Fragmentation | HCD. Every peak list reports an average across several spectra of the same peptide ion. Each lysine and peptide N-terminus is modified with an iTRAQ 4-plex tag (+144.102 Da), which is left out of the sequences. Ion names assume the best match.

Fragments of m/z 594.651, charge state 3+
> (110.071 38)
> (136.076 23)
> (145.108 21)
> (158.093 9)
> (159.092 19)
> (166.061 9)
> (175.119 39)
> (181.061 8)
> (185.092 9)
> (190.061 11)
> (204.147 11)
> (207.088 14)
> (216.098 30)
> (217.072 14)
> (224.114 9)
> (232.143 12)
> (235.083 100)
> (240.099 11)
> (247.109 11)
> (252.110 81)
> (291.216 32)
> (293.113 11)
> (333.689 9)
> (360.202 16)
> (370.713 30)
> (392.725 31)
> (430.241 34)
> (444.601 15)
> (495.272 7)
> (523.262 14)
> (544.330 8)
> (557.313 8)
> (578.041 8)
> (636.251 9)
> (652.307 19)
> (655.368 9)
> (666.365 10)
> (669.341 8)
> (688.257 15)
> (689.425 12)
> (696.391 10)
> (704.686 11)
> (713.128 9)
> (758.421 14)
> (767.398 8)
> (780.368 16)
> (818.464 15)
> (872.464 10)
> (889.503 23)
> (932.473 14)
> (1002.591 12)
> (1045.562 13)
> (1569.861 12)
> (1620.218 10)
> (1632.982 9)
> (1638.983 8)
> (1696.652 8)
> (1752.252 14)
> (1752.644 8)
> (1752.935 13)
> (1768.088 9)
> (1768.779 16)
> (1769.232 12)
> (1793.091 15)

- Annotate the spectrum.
  - 136.08: immonium Y
- 145.11: intact tag
- 204.15: a1
- 232.14: b1
- 291.22: y1
- 360.20: b2
- 495.27: a3
- 523.26: b3
- 544.33: y3-NH3
- 557.31: y8-NH3(2+)
- 652.31: b4
- 689.43: y4
- 767.40: y11-NH3(2+)
- 780.37: b5
- 818.46: y5
- 889.50: y6
- 1002.59: y7

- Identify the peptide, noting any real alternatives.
  SQYEQLAEQNRK
Confidence: very high, 99%

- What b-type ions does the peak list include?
  b1, b2, b3, b4 and b5.

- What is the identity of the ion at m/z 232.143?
  m/z 232.143 represents b1, namely the first residue (S), charge 1+.

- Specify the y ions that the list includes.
  y1, y4, y5, y6 and y7.